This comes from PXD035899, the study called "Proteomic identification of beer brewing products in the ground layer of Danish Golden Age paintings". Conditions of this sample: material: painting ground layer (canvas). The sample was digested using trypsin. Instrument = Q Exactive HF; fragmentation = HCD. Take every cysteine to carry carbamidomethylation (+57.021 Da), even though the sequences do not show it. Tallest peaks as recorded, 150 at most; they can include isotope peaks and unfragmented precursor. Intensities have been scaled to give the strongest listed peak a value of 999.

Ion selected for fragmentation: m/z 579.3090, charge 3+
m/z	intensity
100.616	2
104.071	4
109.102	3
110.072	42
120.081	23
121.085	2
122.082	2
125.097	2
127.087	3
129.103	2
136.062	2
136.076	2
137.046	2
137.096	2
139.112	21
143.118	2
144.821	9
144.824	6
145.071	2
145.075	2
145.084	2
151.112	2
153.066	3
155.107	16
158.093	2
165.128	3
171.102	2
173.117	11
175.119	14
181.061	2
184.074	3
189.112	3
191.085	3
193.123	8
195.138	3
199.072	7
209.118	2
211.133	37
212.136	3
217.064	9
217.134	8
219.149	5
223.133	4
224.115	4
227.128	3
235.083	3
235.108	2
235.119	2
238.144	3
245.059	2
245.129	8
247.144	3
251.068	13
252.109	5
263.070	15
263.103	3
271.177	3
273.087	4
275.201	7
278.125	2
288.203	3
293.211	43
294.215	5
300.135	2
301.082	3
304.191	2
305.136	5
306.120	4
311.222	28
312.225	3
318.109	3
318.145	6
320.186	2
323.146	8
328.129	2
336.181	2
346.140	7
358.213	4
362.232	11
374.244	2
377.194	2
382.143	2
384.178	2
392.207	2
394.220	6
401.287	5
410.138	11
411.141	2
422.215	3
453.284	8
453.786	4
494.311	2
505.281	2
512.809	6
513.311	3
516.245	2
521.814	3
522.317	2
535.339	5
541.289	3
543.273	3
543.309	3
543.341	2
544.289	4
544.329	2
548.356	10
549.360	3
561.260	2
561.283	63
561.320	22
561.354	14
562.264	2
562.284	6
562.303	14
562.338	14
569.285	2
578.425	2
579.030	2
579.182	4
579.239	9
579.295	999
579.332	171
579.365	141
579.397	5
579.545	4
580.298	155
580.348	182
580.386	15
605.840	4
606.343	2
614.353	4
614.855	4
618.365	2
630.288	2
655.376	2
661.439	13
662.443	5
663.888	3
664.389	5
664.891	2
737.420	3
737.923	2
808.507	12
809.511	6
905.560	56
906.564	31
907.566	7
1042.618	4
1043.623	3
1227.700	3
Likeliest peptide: M[Oxidation]DFVANHPFLFLIR (99%)
Modifications: oxidation on M1 | Explained intensity: 14% | Backbone bonds with an ion: 11 of 13
Fragment assignments: 110.072 immonium H, 120.081 immonium F, 121.085 immonium F isotope, 158.093 y1-NH3, 175.119 y1, 199.072 b2-CH4SO, 245.059 b2-H2O, 263.070 b2, 271.177 y2-NH3, 288.203 y2, 323.146 int. ANH, 346.140 b3-CH4SO, 358.213 int. PFL, 374.244 int. LFL, 382.143 a3, 401.287 y3, 410.138 b3, 411.141 b3 isotope, 422.215 int. VANH, 453.284 y7++, 453.786 y7++ isotope, 505.281 int. PFLF, 516.245 b5-CH4SO, 521.814 y8++, 522.317 y8++ isotope, 548.356 y4, 549.360 y4 isotope, 605.840 y10-NH3++, 606.343 y10-NH3++ isotope, 614.353 y10++, 614.855 y10++ isotope, 618.365 int. PFLFL, 630.288 b6-CH4SO, 655.376 y11-NH3++, 661.439 y5, 662.443 y5 isotope, 663.888 y11++, 664.389 y11++ isotope, 664.891 y11++ 2nd isotope, 737.420 y12++, 737.923 y12++ isotope, 808.507 y6, 809.511 y6 isotope, 905.560 y7, 906.564 y7 isotope, 907.566 y7 2nd isotope, 1042.618 y8, 1043.623 y8 isotope, 1227.700 y10